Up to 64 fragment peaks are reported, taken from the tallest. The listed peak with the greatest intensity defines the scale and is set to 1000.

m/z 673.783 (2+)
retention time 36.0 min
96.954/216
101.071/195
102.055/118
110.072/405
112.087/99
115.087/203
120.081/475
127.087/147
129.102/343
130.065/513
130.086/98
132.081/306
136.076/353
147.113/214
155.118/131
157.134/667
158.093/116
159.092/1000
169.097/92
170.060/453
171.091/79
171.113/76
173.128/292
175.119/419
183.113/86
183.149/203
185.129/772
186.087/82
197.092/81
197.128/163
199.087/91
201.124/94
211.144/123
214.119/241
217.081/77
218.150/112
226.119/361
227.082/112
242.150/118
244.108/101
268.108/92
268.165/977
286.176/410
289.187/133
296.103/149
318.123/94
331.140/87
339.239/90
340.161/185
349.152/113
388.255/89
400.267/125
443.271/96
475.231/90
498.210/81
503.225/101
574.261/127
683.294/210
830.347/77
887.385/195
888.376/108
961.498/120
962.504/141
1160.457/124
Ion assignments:
- 175.119: y1
- 498.210: y3
- 683.294: y5
- 830.347: y6
- 887.385: y7
- 1160.457: y10
- 244.108: b2
- 331.140: b3
- 158.093: y1-NH3
- 318.123: y2-NH3
- 349.152: internal GQY
- 101.071: Imm-Q
- 102.055: Imm-E
- 112.087: Imm-R-NH3
- 120.081: Imm-F
- 136.076: Imm-Y
- 159.092: Imm-W
Call: WGSEGFGQYC(cam)R [secure, 99%]
PTMs: carbamidomethylation on C10 | Molecular formula: C59H79N17O18S | Theoretical neutral mass: 1345.5510 Da | Intensity explained: 28% | Cleavages seen: 8 of 10 | Residues the ladder does not order: G7-Q8, Y9-C10

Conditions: The proteins were cleaved with trypsin. How were the ions fragmented? By HCD.